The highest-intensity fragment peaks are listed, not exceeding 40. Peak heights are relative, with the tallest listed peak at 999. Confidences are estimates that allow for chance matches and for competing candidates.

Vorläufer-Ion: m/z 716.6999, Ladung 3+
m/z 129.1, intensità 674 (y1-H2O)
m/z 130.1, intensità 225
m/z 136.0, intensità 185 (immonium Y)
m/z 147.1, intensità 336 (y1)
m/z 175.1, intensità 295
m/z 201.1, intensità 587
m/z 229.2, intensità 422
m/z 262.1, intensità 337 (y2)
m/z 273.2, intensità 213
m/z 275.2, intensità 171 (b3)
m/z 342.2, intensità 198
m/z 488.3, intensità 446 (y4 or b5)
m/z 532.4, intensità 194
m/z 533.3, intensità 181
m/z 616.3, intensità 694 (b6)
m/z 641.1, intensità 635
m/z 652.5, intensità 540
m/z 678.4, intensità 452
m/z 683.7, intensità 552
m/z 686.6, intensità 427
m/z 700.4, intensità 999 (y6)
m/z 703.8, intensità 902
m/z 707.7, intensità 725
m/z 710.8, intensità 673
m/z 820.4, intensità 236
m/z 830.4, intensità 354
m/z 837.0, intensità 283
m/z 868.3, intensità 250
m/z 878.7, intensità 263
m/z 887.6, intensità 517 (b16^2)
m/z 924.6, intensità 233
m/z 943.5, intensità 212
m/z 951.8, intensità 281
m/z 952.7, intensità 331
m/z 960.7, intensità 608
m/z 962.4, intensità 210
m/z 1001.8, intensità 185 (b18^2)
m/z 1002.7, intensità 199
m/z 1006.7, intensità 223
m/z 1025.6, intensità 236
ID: GCNVNKLNYPPFTPDILDK (confidence 99%)
Formula: C97H150N24O29S
Intensity explained: 29%
Backbone bonds with an ion: 6 of 18
Order not fixed by the main ion series: G1-N3, V4-K6, L7-T13, P14-I16

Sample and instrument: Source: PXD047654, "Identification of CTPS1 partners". Organism: Homo sapiens. The sample: strain: HEK293T; material: cells; extract: GFP-Trap immunoprecipitate, on-bead tryptic digest. Proteins were subjected to digestion with trypsin. For these measurements the instrument was Orbitrap Fusion and fragmentation was done by HCD. Fragments were measured at unit resolution, so match them within 0.5 m/z.